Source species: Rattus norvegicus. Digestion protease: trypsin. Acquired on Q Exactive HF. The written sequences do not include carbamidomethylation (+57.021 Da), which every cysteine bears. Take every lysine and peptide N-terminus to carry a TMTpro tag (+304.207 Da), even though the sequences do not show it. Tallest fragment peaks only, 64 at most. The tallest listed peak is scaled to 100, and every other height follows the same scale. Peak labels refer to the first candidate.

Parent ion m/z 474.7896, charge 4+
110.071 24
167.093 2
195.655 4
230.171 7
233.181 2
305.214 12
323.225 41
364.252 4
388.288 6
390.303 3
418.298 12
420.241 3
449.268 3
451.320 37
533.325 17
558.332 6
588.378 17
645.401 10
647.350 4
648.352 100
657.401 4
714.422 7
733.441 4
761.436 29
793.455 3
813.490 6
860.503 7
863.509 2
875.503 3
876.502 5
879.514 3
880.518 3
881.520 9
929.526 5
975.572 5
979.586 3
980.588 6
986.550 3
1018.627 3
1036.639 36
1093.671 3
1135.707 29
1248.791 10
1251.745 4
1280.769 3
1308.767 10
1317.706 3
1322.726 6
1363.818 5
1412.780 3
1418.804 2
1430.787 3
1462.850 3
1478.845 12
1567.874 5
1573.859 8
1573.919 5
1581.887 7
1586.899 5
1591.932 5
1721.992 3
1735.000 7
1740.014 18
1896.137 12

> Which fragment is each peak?
mz,ion
110.071,H immonium
305.214,tag ion
390.303,a1+
418.298,b1+
451.320,y1+
533.325,b2+
588.378,y2+
648.352,b3+
733.441,a4+
761.436,b4+
1135.707,y4+
1248.791,y5+
1280.769,a6+
1308.767,b6+
1363.818,y6+
1478.845,y7+
1896.137,precursor+

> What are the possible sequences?
IDDLKDHK
Match confidence: confident, 99%

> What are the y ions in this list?
y1, y2, y4, y5, y6 and y7.